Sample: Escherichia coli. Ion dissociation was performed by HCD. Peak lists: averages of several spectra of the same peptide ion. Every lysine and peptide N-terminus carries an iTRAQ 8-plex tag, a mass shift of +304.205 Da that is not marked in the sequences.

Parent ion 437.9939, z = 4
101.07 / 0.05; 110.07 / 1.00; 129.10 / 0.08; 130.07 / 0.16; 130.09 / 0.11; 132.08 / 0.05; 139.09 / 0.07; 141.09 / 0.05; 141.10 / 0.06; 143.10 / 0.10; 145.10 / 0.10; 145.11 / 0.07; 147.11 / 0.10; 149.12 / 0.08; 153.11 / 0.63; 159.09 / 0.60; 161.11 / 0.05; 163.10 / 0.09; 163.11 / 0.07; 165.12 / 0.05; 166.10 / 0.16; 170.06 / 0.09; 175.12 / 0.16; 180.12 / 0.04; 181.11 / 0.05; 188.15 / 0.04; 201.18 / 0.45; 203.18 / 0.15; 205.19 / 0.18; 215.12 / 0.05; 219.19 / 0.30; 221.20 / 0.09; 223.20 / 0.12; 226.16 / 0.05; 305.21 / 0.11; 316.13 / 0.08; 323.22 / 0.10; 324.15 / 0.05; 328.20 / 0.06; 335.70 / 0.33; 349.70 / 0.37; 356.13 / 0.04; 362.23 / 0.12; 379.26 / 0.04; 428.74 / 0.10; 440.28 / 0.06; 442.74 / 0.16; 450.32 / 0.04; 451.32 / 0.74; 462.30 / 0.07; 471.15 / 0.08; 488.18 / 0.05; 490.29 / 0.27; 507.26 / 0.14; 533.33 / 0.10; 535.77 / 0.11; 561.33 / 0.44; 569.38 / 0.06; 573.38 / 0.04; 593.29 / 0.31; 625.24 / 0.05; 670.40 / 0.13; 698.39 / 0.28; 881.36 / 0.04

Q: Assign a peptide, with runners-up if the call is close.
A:
  GQAHWEGDIK (prob. 0.99)

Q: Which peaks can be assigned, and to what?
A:
101.07  imm. Q
110.07  imm. H
159.09  imm. W
226.16  y1++
305.21  intact tag
316.13  int WE
324.15  int HW
349.70  b4++
362.23  b1
442.74  b5++
451.32  y1
462.30  a2
488.18  int WEGD
490.29  b2
507.26  b6++
533.33  a3
535.77  b7++
561.33  b3
593.29  b8++
670.40  a4
698.39  b4

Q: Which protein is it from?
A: Peroxiredoxin OsmC (osmC, P0C0L2), residues 7 to 16.

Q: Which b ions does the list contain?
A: b1, b2, b3, b4, b5, b6, b7 and b8.

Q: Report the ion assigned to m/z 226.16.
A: For m/z 226.16, the assignment is y1++: the last residue (K), charge 2+.